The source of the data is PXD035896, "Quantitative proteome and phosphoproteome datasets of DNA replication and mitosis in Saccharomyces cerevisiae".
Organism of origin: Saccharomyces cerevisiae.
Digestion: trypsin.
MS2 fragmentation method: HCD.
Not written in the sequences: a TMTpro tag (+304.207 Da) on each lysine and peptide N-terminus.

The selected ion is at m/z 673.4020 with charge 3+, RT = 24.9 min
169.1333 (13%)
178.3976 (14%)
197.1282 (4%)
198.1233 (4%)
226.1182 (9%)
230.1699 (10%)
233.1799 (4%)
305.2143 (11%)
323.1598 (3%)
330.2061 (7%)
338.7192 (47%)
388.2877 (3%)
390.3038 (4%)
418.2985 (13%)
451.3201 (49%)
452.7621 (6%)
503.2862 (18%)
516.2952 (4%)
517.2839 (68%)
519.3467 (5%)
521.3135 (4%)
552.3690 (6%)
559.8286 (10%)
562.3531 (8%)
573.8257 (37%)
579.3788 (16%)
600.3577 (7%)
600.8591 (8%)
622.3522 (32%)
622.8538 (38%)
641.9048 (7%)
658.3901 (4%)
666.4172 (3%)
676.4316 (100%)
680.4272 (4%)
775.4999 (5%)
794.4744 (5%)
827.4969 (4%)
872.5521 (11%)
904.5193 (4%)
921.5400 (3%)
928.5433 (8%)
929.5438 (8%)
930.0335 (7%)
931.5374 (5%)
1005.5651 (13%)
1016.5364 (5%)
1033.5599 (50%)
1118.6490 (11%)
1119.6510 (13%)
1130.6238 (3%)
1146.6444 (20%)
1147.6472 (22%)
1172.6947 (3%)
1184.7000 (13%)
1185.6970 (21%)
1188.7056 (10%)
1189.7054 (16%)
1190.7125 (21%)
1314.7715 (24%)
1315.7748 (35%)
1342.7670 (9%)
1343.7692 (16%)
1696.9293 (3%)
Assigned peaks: 451.3201 y1+; 579.3788 y2+; 676.4316 y3+; 338.7192 y3++; 775.4999 y4+; 872.5521 y5+; 904.5193 b5+; 452.7621 b5++; 1033.5599 b6+; 517.2839 b6++; 1146.6444 b7+; 573.8257 b7++; 622.3522 b8++; 1342.7670 b9+; 330.2061 y3-NH3++; 1016.5364 b6-NH3+; 1005.5651 a6+; 1118.6490 a7+; 1314.7715 a9+; 169.1333 int(PV-CO); 197.1282 int(PV); 198.1233 int(PQ-CO); 226.1182 int(PQ); 305.2143 tag ion; 622.8538 b8++ iso1; 1119.6510 a7+ iso1; 1147.6472 b7+ iso1; 1315.7748 a9+ iso1
Likeliest peptide: RENLSEIPVPQK 0.99
PTMs: only the fixed ones
Formula: C77[13C]14H154N20[15N]4O26
Theoretical neutral mass: 2017.1817 Da
Mass error: +1.2 ppm
Share of listed intensity explained: 70%
Backbone bonds with an ion: 7 of 11
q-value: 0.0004
Source protein: Small ribosomal subunit protein mS45 (MRPS35, P53292)
Species: Saccharomyces cerevisiae
Order taken from the database: R1-S5